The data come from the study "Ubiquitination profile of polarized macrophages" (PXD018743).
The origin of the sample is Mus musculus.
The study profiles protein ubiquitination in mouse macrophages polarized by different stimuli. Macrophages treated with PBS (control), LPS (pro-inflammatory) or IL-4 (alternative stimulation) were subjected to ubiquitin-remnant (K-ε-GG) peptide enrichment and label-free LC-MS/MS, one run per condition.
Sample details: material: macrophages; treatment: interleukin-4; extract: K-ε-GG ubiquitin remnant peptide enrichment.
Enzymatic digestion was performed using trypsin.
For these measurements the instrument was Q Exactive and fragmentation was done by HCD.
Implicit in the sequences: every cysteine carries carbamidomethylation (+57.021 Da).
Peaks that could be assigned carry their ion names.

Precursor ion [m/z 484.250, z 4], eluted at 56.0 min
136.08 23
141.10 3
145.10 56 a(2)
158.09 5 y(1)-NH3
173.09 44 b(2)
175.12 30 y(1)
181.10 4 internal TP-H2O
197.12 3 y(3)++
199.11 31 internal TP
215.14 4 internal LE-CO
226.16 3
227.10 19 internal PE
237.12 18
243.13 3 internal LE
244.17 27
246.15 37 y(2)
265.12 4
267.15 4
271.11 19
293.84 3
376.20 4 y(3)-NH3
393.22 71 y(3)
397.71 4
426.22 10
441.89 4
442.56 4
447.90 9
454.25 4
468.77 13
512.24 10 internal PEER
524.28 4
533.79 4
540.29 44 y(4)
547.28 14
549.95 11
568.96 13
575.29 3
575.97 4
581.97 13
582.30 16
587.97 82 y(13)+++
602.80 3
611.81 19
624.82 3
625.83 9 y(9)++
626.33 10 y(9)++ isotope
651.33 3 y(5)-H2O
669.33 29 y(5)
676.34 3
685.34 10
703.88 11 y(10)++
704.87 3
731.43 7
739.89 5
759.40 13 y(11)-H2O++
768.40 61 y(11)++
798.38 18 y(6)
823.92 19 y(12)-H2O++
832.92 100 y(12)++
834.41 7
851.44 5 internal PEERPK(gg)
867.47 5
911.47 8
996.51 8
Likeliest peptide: ATPEERPK(gg)LEEFFAR [99%]
Formula: C86H132N24O27 | Calculated mass: 1932.9694 Da | Share of listed intensity explained: 70% | Measured neutral mass: 1932.971 Da | Stretches of unproven order: A1-T2, P7-L9